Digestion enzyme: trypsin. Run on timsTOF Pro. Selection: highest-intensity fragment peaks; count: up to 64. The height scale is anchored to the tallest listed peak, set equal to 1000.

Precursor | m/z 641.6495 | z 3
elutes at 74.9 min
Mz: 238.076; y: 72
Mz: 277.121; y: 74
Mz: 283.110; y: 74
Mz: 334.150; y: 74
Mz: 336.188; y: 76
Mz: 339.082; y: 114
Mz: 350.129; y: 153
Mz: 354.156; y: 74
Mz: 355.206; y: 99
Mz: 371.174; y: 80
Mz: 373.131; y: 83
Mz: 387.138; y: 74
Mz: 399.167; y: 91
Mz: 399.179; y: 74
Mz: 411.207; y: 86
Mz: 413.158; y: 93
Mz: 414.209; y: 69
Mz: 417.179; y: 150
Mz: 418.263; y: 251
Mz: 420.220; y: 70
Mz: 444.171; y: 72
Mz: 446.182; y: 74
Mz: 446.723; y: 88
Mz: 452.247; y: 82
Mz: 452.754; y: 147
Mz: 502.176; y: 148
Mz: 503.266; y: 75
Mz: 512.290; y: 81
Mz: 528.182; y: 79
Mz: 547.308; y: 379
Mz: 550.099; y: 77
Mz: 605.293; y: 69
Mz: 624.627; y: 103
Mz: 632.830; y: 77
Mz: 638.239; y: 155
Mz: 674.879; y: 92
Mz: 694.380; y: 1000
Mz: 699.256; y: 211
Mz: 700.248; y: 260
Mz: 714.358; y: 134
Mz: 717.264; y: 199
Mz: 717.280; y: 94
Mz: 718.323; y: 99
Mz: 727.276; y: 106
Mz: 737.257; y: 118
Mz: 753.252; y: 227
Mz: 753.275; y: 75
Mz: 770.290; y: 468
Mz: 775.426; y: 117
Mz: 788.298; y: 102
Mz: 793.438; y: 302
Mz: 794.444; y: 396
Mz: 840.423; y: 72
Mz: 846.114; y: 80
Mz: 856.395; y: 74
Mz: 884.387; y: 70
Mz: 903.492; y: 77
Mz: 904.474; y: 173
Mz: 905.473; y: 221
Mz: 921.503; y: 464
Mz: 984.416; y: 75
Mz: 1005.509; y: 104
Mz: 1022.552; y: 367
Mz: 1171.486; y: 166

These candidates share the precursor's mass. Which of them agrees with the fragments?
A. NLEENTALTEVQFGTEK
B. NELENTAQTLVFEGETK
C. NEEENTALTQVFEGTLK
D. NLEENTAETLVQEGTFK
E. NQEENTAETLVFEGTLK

Chosen: C (NEEENTALTQVFEGTLK).

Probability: 99%
Annotation:
mz,ion
418.26,y4
547.31,y5
694.38,y6
793.44,y7
921.50,y8
1022.55,y9
840.42,y15++
373.13,b3
502.18,b4
717.26,b6
788.30,b7
775.43,y7-H2O
903.49,y8-H2O
904.47,y8-NH3
452.25,y8-H2O++
1005.51,y9-NH3
503.27,y9-NH3++
699.26,b6-H2O
700.25,b6-NH3
770.29,b7-H2O
984.42,b9-H2O